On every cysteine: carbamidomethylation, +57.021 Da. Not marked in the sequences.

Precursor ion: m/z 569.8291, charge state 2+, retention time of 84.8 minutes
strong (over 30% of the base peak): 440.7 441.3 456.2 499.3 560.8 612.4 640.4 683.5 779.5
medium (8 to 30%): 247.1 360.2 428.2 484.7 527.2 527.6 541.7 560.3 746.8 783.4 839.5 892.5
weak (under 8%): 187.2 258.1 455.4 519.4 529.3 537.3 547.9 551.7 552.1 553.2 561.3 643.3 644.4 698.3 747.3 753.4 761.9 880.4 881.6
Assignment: GIEGVALPNLR (99%)
Precursor error: -6.1 ppm | Share of listed intensity explained: 46%
Peaks accounted for: 499.3 = y4, 640.4 = b7, 683.5 = y6, 456.2 = b5, 560.8 = parent-H2O++, 612.4 = y5, 428.2 = a5, 527.2 = b6, 839.5 = y8, 484.7 = y9++, 541.7 = y10++

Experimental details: This sample is of Prymnesium parvum origin. Sample conditions: strain: 12B1; material: lyophilized cell pellet; extract: tryptic peptides (urea/SDS lysate). Protein digestion was performed with trypsin. Fragmentation: CID; instrument: Orbitrap Fusion. Fragment tolerance: 0.5 m/z.